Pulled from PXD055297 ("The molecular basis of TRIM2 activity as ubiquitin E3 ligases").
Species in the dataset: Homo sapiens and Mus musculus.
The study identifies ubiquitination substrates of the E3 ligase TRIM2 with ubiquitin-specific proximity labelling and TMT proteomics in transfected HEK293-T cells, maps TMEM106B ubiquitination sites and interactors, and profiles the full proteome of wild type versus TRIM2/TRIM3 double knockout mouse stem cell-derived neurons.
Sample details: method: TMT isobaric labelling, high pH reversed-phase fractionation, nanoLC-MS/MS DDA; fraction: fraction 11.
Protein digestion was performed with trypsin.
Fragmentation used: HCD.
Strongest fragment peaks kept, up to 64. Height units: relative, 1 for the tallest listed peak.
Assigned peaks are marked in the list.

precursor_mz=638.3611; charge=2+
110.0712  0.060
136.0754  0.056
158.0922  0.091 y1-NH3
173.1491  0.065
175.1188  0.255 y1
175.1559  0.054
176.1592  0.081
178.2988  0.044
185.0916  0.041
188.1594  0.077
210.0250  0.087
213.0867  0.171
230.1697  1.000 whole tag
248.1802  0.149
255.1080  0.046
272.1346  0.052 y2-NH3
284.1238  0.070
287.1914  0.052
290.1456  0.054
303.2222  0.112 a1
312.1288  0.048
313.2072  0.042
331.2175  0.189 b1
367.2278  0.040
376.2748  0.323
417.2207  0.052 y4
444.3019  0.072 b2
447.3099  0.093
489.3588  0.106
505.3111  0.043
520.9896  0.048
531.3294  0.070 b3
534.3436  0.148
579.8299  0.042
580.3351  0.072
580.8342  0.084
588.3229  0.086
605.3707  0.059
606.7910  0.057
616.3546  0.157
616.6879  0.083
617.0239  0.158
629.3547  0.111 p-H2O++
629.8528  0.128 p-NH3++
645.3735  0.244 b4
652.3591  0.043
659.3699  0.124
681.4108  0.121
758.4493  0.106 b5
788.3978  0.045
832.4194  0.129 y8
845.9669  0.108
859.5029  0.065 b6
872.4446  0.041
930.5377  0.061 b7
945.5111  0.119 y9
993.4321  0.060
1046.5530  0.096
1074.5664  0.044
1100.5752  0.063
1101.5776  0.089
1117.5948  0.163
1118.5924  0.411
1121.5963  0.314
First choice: [+229.1629]-TISNITAGNR [0.90]
Formula: C50[13C]4H95N16[15N]O18 | Calculated monoisotopic mass: 1274.7146 Da | Mass error: -5.4 ppm | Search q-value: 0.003 | Order not fixed by the main ion series: G8-N9